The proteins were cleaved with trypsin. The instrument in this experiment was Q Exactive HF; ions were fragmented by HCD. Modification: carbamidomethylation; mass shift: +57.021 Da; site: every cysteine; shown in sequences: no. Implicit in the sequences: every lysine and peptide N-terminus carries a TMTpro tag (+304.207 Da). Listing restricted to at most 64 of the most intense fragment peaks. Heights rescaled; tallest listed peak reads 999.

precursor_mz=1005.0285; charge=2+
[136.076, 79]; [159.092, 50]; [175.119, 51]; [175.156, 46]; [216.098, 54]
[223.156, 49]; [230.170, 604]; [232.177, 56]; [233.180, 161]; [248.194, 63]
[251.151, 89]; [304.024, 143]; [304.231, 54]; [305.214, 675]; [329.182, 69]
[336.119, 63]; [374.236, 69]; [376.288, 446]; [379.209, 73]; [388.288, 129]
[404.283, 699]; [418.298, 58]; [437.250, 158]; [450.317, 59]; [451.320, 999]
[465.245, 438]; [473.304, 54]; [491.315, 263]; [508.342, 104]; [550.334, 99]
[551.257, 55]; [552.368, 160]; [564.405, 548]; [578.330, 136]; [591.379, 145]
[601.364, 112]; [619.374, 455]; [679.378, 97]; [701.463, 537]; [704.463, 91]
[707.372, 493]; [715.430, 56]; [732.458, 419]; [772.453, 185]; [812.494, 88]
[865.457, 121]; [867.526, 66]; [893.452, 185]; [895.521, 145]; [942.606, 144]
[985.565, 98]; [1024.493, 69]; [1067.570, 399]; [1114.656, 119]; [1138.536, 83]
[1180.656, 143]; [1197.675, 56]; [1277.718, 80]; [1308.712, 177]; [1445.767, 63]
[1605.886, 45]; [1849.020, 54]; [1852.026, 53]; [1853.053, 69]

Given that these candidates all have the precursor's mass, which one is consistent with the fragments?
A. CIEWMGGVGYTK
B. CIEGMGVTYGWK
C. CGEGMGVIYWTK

Which one? A, CIEWMGGVGYTK.

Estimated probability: 0.99
Matched peaks:
| m/z | ion |
|---|---|
| 451.320 | y1+ |
| 552.368 | y2+ |
| 715.430 | y3+ |
| 772.453 | y4+ |
| 985.565 | y7+ |
| 465.245 | b1+ |
| 578.330 | b2+ |
| 707.372 | b3+ |
| 893.452 | b4+ |
| 1024.493 | b5+ |
| 1138.536 | b7+ |
| 437.250 | a1+ |
| 550.334 | a2+ |
| 679.378 | a3+ |
| 865.457 | a4+ |
| 136.076 | imm. Y |
| 159.092 | imm. W |
| 305.214 | intact tag |
Probably co-isolated: VSQLYGDLQHLK (2+), giving b2+ 491.315, y2+ 564.405, b3+ 619.374, y3+ 701.463, b4+ 732.458, b5+ 895.521, y5+ 942.606, b7+ 1067.570, y7+ 1114.656, b8+ 1180.656, y8+ 1277.718, b9+ 1308.712, b10+ 1445.767, y11+ 1605.886